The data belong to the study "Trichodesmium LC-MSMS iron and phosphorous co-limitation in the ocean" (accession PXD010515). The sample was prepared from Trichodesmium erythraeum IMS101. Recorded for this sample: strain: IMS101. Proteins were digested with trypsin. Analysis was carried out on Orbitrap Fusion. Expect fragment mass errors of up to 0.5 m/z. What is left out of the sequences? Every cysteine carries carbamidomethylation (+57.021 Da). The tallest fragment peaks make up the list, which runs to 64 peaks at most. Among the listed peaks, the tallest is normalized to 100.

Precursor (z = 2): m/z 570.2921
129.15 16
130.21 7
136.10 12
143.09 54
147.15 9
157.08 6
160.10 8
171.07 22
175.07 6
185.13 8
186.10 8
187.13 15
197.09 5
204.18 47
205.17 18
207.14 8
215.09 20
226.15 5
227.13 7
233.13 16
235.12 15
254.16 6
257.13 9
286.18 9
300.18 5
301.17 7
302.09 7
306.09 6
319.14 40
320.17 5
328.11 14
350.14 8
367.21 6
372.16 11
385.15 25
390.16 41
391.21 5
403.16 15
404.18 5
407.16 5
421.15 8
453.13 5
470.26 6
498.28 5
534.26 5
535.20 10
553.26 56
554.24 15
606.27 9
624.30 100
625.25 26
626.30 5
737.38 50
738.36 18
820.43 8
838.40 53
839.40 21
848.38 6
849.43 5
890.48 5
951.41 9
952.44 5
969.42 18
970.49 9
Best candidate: GLMTIAYADGK (0.99)
Elemental formula: C50H82N12O16S; Calculated monoisotopic mass: 1138.5692 Da; Share of listed intensity explained: 74%; Bonds covered: 9 of 10; From protein: Mo-dependent nitrogenase-like (Tery_4114, Q10XA2); Position in protein: 20-30; Taxon: Trichodesmium erythraeum; Order taken from the database: G1-L2
Matched peaks: 129.15 y1-H2O, 136.10 imm(Y), 143.09 a2, 147.15 y1, 171.07 b2, 186.10 y2-H2O, 187.13 y2-NH3, 204.18 y2, 301.17 y3-H2O, 319.14 y3, 372.16 y4-H2O, 385.15 b4-H2O, 390.16 y4, 391.21 y4 M+1, 403.16 b4, 404.18 b4 M+1, 498.28 b5-H2O, 535.20 y5-H2O, 553.26 y5, 554.24 y5 M+1, 606.27 y6-H2O, 624.30 y6, 625.25 y6 M+1, 737.38 y7, 738.36 y7 M+1, 820.43 y8-H2O, 838.40 y8, 839.40 y8 M+1, 951.41 y9-H2O, 969.42 y9, 970.49 y9 M+1